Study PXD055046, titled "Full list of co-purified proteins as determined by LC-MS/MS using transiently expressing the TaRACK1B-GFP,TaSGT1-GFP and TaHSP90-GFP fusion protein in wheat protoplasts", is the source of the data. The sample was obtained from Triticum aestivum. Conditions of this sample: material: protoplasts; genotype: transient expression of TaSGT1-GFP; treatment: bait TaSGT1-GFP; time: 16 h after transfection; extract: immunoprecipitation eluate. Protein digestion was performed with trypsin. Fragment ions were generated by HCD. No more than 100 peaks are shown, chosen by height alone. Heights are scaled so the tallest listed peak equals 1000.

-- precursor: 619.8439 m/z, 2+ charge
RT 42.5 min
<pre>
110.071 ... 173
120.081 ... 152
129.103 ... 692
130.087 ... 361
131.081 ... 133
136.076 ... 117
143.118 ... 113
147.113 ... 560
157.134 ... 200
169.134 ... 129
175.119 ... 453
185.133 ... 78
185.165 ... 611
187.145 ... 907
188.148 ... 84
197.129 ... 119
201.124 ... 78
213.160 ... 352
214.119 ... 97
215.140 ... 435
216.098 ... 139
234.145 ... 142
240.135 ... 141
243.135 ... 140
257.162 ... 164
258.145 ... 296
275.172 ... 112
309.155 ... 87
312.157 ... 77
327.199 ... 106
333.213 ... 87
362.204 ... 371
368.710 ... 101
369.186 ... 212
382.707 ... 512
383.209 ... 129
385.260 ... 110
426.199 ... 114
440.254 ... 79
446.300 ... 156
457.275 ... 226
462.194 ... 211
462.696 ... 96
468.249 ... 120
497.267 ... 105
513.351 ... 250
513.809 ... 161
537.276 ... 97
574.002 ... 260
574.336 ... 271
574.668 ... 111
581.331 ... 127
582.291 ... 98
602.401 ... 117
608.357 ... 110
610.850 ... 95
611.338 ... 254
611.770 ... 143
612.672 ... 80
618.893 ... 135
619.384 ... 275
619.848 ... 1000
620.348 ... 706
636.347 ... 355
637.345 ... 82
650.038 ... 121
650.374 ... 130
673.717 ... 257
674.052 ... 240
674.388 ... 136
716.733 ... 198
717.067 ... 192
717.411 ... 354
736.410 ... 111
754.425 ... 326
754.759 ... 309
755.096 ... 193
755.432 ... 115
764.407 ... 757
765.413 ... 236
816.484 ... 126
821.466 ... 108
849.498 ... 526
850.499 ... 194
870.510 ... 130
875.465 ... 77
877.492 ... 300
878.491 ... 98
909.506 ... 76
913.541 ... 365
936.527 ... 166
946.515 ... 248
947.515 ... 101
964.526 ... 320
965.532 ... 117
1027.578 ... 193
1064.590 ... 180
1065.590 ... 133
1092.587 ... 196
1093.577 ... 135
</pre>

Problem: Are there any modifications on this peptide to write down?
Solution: No modification to report.

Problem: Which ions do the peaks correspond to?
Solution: 147.113 = y1+ +K, 275.172 = y2+ +Q, 362.204 = y3+ +S, 870.510 = y8+, 513.809 = y9++ +R, 369.186 = b3+ +PDR, 537.276 = b5+ +PA, 636.347 = b6+ +V, 764.407 = b7+ +Q, 382.707 = b7++, 877.492 = b8+ +I, 964.526 = b9+ +S, 1092.587 = b10+ +Q, 129.103 = y1-H2O+, 130.087 = y1-NH3+, 257.162 = y2-H2O+, 258.145 = y2-NH3+, 457.275 = y4-H2O+, 946.515 = b9-H2O+, 608.357 = a6+, 736.410 = a7+, 849.498 = a8+, 936.527 = a9+, 1064.590 = a10+, 610.850 = prec-H2O++, 611.338 = prec-NH3++, 619.848 = prec++, 383.209 = b7++ iso1, 620.348 = prec++ iso1, 637.345 = b6+ iso1, 765.413 = b7+ iso1, 850.499 = a8+ iso1, 878.491 = b8+ iso1, 947.515 = b9-H2O+ iso1, 965.532 = b9+ iso1, 1065.590 = a10+ iso1

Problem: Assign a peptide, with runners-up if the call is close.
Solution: PDRPAVQISQK
Confidence: near certain, 99%

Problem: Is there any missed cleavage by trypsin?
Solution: It has none.

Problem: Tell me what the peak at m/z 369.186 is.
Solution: You are looking at b3+ at m/z 369.186, which corresponds to the first 3 residues (PDR), charge 1+.

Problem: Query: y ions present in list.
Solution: y1, y2, y3, y8 and y9.